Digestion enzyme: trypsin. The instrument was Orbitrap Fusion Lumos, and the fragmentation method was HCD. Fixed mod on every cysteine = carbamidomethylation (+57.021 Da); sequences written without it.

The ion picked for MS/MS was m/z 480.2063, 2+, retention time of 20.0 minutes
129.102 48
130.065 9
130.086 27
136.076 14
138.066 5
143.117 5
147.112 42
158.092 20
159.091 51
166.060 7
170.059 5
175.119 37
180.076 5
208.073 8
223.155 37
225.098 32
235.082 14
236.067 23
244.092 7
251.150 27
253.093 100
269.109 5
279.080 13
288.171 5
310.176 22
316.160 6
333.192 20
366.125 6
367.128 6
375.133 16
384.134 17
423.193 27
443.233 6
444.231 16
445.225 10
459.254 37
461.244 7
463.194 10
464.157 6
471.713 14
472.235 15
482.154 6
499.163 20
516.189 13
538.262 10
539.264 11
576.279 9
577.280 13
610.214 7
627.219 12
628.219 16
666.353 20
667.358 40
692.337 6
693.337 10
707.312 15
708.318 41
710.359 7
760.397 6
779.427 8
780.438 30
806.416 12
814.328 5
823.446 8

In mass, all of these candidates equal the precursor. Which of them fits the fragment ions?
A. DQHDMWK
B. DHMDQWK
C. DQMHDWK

B, that is, DHMDQWK. Series b and y, matched ions: 4 for A, 9 for B and 5 for C.

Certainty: 99%
Peak annotations: y1 +K 147.112, y2 +W 333.192, y3 +Q 461.244, y4 +D 576.279, y5 +M 707.312, b2 +DH 253.093, b3 +M 384.134, b4 +D 499.163, b5 +Q 627.219, y1-H2O 129.102, y1-NH3 130.086, y2-NH3 316.160, y3-NH3 444.231, b2-H2O 235.082, b3-H2O 366.125, a2 225.098, int. MDQ 375.133, imm. W 159.091